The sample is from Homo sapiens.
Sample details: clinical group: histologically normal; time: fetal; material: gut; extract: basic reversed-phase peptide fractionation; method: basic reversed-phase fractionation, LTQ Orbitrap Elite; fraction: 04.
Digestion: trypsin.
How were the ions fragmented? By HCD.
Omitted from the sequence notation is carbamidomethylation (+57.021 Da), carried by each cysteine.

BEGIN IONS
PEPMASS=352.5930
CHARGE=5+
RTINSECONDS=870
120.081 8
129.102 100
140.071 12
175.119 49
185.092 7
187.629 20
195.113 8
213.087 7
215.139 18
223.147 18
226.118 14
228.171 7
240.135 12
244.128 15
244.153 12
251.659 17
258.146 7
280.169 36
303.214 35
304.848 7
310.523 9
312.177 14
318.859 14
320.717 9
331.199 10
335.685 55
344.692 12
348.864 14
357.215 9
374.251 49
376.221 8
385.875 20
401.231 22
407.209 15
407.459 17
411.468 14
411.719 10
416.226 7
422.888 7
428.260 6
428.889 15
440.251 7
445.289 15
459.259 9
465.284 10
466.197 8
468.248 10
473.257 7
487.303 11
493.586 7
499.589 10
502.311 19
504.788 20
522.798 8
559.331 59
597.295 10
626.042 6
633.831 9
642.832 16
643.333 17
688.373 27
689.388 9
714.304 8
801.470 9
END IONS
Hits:
- VKETQEDKLEGGAAKR - 98%
Modifications: none; Molecular formula: C73H127N23O27; Calculated monoisotopic mass: 1757.9272 Da; Precursor error: +0.8 ppm; Protein: Band 4.1-like protein 2 (EPB41L2, O43491); Organism: Homo sapiens; Residues the ladder does not order: V1-K2, T4-E6
Assigned peaks: y_1 (175.119); y_3 2+ (187.629); y_4 2+ (223.147); b_2 (228.171); int(KE-H2O) (240.135); int(DK) (244.128); y_5 2+ (251.659); int(KE) (258.146); y_6 2+ (280.169); y_2 (303.214); y_9 3+ (310.523); y_7-H2O 2+ (335.685); y_7 2+ (344.692); y_10 3+ (348.864); b_3 (357.215); y_3 (374.251); y_8 2+ (401.231); y_4-NH3 (428.260); b_4-H2O (440.251); y_4 (445.289); y_9 2+ (465.284); y_13 3+ (468.248); y_5 (502.311); y_10 2+ (522.798); y_6 (559.331); y_12-NH3 2+ (642.832); y_12-NH3 2+ iso1 (643.333); y_7 (688.373)